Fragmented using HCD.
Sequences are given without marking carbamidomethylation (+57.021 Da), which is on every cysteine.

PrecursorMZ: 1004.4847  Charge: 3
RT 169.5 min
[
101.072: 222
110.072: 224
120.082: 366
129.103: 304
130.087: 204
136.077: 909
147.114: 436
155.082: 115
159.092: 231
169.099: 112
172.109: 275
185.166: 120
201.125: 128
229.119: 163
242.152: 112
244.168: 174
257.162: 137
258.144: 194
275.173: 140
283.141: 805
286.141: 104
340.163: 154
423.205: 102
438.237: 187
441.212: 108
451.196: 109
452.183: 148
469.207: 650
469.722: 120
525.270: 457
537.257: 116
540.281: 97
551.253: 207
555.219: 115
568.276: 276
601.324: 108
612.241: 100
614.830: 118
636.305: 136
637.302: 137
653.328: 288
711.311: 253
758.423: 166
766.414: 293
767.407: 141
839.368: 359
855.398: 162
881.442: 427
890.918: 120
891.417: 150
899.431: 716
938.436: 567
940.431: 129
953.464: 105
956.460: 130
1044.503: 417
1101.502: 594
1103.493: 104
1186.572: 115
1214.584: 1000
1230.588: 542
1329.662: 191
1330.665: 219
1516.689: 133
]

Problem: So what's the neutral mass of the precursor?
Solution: A neutral mass of 3010.432 Da follows from (m/z − 1.00728) × 3.

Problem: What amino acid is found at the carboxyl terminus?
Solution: Lysine, symbol K.

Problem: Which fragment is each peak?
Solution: 147.114 = y1+ +K, 275.173 = y2+ +Q, 438.237 = y3+ +Y, 525.270 = y4+ +S, 653.328 = y5+ +Q, 766.414 = y6+ +I, 881.442 = y7+ +D, 1044.503 = y8+ +Y, 1230.588 = y9+ +W, 1329.662 = y10+ +V, 899.431 = y15++, 555.219 = b6+, 612.241 = b7+ +G, 711.311 = b8+ +V, 839.368 = b9+ +Q, 938.436 = b10+ +V, 469.722 = b10++, 1101.502 = b11+ +Y, 551.253 = b11++, 1214.584 = b12+ +L, 129.103 = y1-H2O+, 130.087 = y1-NH3+, 257.162 = y2-H2O+, 258.144 = y2-NH3+, 636.305 = y5-NH3+, 890.918 = y15-NH3++, 155.082 = internal-PG, 201.125 = internal-EV-CO, 229.119 = internal-EV, 242.152 = internal-IQ, 283.141 = internal-PGQ, 286.141 = internal-GEV, 340.163 = internal-PGQG, 469.207 = internal-PGQGE, 568.276 = internal-PGQGEV, 101.072 = imm. Q, 110.072 = imm. H, 136.077 = imm. Y, 159.092 = imm. W, 891.417 = y15-NH3++ isotope, 1330.665 = y10+ isotope

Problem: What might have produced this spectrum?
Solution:
  SDSGAHGVQVYLPGQGEVWYDIQSYQK, confident

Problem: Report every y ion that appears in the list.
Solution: y1, y2, y3, y4, y5, y6, y7, y8, y9, y10 and y15.